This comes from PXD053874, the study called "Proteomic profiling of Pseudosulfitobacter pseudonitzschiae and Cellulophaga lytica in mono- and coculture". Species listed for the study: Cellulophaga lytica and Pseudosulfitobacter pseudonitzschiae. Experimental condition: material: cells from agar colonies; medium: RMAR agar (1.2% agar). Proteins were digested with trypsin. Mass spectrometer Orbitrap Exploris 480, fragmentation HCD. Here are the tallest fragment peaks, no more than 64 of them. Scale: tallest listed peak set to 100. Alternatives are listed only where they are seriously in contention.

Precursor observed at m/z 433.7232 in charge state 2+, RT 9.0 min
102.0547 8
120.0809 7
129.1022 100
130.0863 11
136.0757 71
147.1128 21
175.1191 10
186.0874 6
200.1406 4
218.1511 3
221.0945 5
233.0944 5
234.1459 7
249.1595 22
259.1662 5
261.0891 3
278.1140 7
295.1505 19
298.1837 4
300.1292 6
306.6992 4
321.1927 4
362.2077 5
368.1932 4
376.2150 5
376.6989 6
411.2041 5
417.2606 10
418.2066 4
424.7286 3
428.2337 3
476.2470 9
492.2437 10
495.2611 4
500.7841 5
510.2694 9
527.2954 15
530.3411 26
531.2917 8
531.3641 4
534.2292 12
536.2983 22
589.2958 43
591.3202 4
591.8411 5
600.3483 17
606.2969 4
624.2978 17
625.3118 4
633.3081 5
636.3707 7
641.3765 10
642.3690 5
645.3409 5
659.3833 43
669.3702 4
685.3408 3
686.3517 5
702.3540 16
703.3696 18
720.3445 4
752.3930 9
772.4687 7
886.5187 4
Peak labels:
- 129.1022: y1-H2O
- 136.0757: imm Y
- 147.1128: y1
- 703.3696: y7
- 130.0863: y1-NH3
- 476.2470: y5
- 278.1140: b2
- 234.1459: y2
- 633.3081: b6
- 686.3517: y7-NH3
- 362.2077: y4
- 720.3445: b7
- 261.0891: b2-NH3
Possible identities:
* YNINGASK [99%]
Mods: none | Chemical formula: C37H59N11O13 | Theoretical neutral mass: 865.4294 Da | Cleavages seen: 6 of 7 | Protein's organism: Cellulophaga lytica
Likely interfering peptide: VKANNIELNRK (3+, m/z 433.59): y3 417.2606, b5 527.2954, y4 530.3411, y5 659.3833, y6 772.4687, y7 886.5187